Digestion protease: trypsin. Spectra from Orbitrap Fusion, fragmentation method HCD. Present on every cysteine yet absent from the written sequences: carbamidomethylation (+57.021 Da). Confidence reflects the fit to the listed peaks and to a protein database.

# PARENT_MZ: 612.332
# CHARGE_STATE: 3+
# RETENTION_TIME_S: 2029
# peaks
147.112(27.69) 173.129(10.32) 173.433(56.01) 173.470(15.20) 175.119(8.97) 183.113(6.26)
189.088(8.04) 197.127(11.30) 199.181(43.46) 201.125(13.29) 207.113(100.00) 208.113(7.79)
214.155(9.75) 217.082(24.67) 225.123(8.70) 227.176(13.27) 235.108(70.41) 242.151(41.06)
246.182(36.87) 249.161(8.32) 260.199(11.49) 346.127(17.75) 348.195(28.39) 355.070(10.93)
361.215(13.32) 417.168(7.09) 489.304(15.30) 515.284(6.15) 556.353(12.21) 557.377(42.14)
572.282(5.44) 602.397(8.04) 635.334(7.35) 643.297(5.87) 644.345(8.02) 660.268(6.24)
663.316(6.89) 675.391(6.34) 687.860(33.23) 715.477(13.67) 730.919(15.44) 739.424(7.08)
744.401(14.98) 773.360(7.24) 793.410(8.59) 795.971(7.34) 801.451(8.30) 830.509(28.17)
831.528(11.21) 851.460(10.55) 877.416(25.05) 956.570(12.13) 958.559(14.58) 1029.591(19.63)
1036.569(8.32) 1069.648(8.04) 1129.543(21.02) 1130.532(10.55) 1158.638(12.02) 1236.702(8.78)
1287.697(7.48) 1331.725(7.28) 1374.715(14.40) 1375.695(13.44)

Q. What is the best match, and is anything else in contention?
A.
* AYLISEEAQDLLKDVK (99%)

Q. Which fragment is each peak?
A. y1 at 147.112 | IS-CO internal at 173.129 | IS-H2O internal at 183.113 | SE-CO internal at 189.088 | LI-CO internal at 199.181 | IS internal at 201.125 | a2 at 207.113 | SE internal at 217.082 | LI internal at 227.176 | b2 at 235.108 | y2 at 246.182 | SEE internal at 346.127 | b3 at 348.195 | y3 at 361.215 | y4 at 489.304 | y5 at 602.397 | y11-H2O(2+) at 635.334 | y11(2+) at 644.345 | y12(2+) at 687.860 | y6 at 715.477 | y13(2+) at 744.401 | y7 at 830.509 | b8 at 877.416 | y8 at 958.559 | y9 at 1029.591 | y10 at 1158.638 | y11 at 1287.697 | y12 at 1374.715